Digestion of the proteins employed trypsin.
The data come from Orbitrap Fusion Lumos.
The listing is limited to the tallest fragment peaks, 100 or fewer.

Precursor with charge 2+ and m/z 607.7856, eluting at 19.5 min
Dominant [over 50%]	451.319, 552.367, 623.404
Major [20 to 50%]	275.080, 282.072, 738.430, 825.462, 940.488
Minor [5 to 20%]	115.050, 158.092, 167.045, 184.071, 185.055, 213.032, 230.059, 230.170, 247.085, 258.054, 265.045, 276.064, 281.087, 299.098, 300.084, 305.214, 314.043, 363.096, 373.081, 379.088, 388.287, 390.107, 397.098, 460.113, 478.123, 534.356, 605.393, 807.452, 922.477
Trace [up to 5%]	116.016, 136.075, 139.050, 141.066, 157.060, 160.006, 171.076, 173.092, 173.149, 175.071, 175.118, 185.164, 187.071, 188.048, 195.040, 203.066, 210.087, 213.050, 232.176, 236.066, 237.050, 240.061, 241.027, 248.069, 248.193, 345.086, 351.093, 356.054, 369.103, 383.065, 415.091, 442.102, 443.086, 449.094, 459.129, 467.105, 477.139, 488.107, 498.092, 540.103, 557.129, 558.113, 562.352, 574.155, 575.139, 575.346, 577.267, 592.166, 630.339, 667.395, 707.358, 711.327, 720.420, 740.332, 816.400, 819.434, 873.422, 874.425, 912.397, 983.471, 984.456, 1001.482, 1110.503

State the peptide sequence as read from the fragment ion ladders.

The uncharged mass of the precursor at m/z 607.7856 (2+) is 1213.557 Da.

y-ion ladder, read starting at the C-terminus, from H2O plus a proton (19.018):
y1 451.319: +432.301 = K(+304.21)
y2 552.367: +101.048 = T
y3 623.404: +71.037 = A
y4 738.430: +115.026 = D
y5 825.462: +87.032 = S
y6 940.488: +115.026 = D
MH+ exceeds the last y ion by 274.08, corresponding to a gap that could be C(+57.02) + N

The b-ion series, read from the N-terminus, with a start of 1.007 (one proton):
b2 275.080: +274.073 = a gap that could be C(+57.02) + N
b3 390.107: +115.027 = D
b4 477.139: +87.032 = S
b5 592.166: +115.027 = D
Beyond the last b ion, up to the whole peptide (MH+, less water): 604.39 = an unassigned stretch

So far the sequence reads <274.073>DSDATK[TMTpro], with masses in place of the unread parts.

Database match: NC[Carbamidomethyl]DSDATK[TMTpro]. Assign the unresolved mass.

NC[Carbamidomethyl] weighs 274.074, for the gap of 274.073.
The peptide's calculated mass is 1213.557 Da.

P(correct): 0.99
Peak labels: int AT = 173.092; int DS-CO = 175.071; int DS-H2O = 185.055; int DA = 187.071; int DS = 203.066; a2 = 247.085; int C[Carbamidomethyl]D-CO = 248.069; b2-NH3 = 258.054; b2 = 275.080; int C[Carbamidomethyl]D = 276.064; cleaved tag = 305.214; int C[Carbamidomethyl]DS-H2O = 345.086; int C[Carbamidomethyl]DS = 363.096; b3-NH3 = 373.081; b3 = 390.107; y1 = 451.319; b4-H2O = 459.129; b4-NH3 = 460.113; b4 = 477.139; int C[Carbamidomethyl]DSD = 478.123; y2-H2O = 534.356; y2 = 552.367; b5-H2O = 574.155; b5-NH3 = 575.139; b5 = 592.166; y3-H2O = 605.393; y3 = 623.404; y4-H2O = 720.420; y4 = 738.430; y5-H2O = 807.452; y5 = 825.462; y6-H2O = 922.477; y6 = 940.488